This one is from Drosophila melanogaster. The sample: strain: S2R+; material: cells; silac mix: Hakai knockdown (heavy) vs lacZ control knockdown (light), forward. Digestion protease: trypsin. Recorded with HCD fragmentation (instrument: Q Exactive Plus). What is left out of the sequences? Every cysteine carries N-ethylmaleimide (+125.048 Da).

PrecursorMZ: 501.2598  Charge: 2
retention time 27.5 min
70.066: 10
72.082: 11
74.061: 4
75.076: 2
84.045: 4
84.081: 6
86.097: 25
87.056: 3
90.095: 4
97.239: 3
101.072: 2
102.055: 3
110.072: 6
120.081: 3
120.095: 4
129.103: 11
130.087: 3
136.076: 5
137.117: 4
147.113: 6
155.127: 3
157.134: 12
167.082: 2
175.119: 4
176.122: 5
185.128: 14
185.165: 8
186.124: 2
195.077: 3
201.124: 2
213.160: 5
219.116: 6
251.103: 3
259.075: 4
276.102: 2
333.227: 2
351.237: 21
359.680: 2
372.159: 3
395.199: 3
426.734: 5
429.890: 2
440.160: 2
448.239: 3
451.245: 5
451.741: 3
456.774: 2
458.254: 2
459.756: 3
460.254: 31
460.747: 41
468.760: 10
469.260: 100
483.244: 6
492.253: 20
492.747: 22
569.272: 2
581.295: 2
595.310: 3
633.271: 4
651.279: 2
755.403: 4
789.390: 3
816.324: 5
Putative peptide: no peptide assigned
Observed mass: 1000.505 Da